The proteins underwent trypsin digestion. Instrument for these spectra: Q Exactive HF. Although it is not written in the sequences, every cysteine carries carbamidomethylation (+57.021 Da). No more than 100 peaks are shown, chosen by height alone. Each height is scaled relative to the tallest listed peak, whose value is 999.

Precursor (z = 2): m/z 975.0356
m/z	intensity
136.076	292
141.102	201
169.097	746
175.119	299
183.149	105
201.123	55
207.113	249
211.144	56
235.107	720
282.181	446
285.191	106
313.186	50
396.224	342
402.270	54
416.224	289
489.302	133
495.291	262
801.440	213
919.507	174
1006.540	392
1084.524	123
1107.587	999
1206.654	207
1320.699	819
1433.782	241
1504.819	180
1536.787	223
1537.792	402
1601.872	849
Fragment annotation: 136.076 imm Y; 141.102 PA-CO internal; 169.097 PA internal; 183.149 IP-CO internal; 201.123 VT internal; 207.113 a2; 211.144 IP internal; 235.107 b2; 282.181 AIP internal; 396.224 PAIN internal; 402.270 y4; 489.302 y5; 495.291 PAINV internal; 801.440 y16^2; 919.507 y9; 1006.540 y10; 1107.587 y11; 1206.654 y12; 1320.699 y13; 1433.782 y14; 1504.819 y15; 1601.872 y16
Peptide: YAIPAINVTSSQ(deam)TLSAALK (probable, 95%)
PTMs: deamidation on Q12 | Molecular formula: C87H145N21O29 | Precursor error: +2.5 ppm | Matched intensity: 84% | Bond coverage: 11 of 18 | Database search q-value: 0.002 | Measured neutral mass: 1948.057 Da